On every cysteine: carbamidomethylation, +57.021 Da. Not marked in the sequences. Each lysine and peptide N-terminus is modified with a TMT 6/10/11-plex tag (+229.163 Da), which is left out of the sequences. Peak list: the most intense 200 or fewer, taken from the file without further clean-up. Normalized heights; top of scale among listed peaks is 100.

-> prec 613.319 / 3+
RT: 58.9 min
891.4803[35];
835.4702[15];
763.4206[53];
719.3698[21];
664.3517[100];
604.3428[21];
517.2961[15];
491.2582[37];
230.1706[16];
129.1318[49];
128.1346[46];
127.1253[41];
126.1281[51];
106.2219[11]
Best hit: FASEVAGVEDLGTTGR, probability 90%
Mods: only the fixed ones
Formula: C76[13C]4H129N20[15N]O28
Calculated mass: 1836.9420 Da
Bonds covered: 6 of 15
Organism: Danio rerio
Precursor neutral mass: 1836.935 Da
Order not fixed by the main ion series: F1-E4, A6-G7, V8-E9, G12-R16
Matched peaks: 491.2582 -> y5; 604.3428 -> y6; 719.3698 -> y7; 664.3517 -> b4; 763.4206 -> b5; 891.4803 -> b7; 517.2961 -> b3-H2O; 230.1706 -> cleaved tag; 126.1281 -> tag reporter; 127.1253 -> tag reporter; 128.1346 -> tag reporter; 129.1318 -> tag reporter

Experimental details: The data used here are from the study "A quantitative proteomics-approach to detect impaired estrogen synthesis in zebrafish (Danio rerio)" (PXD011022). The sample analysed here came from Danio rerio. Recorded for this sample: material: liver; time: 21 days exposure. Protease used: trypsin. Instrument = Q Exactive.